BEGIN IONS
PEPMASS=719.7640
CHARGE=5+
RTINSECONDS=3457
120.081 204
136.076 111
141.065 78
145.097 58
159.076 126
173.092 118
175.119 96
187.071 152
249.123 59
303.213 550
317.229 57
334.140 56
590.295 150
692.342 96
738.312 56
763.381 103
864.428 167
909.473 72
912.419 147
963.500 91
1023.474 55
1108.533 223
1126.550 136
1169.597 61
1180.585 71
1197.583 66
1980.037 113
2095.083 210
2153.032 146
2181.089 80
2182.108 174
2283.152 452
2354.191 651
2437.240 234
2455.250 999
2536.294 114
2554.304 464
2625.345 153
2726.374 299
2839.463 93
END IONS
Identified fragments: 175.119 is y1+ +R, 303.213 is y2+ +K, 2095.083 is y18+, 2182.108 is y19+ +S, 2283.152 is y20+ +T, 2354.191 is y21+ +A, 2455.250 is y22+ +T, 2554.304 is y23+ +V, 2625.345 is y24+ +A, 2726.374 is y25+ +T, 909.473 is y25+++, 2839.463 is y26+ +I, 187.071 is b2+ +GE, 334.140 is b3+ +F, 2437.240 is y22-H2O+, 2536.294 is y23-H2O+, 738.312 is b7-H2O+, 1023.474 is b10-H2O+, 1197.583 is b23-NH3++, 159.076 is a2+, 145.097 is int(TA-CO), 173.092 is int(TA), 249.123 is int(FT), 120.081 is F immonium, 136.076 is Y immonium
Hits: {"GEFTGTYITAVTATSNEIKESPLH(ox)GTQNTINKR": 0.25, "GEFTGTYITAVTATSNEIKESP(ox)LHGTQNTINKR": 0.10}
The site of the modification is ambiguous.
Observed mass: 3593.784 Da

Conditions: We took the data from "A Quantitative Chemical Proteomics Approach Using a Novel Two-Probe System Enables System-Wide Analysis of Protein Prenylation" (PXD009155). Species listed for the study: Homo sapiens and Mus musculus. Digestion enzyme: trypsin. Instrument used: Q Exactive.